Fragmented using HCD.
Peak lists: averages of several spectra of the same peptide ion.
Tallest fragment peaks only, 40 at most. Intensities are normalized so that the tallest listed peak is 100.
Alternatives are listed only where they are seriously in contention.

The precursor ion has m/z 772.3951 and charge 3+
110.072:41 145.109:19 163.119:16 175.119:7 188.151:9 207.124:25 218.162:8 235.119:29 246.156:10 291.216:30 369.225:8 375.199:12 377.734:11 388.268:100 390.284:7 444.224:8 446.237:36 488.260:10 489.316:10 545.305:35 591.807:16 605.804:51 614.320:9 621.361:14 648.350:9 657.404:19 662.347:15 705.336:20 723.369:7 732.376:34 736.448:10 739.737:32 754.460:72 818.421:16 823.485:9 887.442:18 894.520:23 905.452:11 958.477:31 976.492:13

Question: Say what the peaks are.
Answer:
y1 +K[+144.1021]	291.216
y2 +P	388.268
y3 +T	489.316
y5 +PA	657.404
y6 +P	754.460
y6 2+	377.734
b1 +[+144.1021]-T	246.156
b2 +E	375.199
b3 +A	446.237
b4 +V	545.305
b5 +C[+57.0215]	705.336
b6 +L	818.421
b7 +S	905.452
b8 +A	976.492
b10 2+ +PH	605.804
b11 2+ +L	662.347
y6-H2O	736.448
y7-H3PO4	823.485
y8-H3PO4	894.520
y11-H3PO4 2+	621.361
b7-H2O	887.442
b8-H2O	958.477
b13-H3PO4 2+	732.376
a1	218.162
parent-H3PO4 3+	739.737
PH-CO internal	207.124
PH internal	235.119
AVC[+57.0215]L internal	444.224
Imm-H	110.072
intact tag	145.109

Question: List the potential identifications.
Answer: [+144.1021]-TEAVC[+57.0215]LSAPHLAS[+79.9663]PPATPK[+144.1021] (prob. 99%)

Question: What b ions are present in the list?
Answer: b1, b2, b3, b4, b5, b6, b7, b8, b10 and b11.

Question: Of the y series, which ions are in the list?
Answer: y1, y2, y3, y5 and y6.

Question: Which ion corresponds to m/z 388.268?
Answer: Identity of m/z 388.268: y2 - the last 2 residues (PK), charge 1+.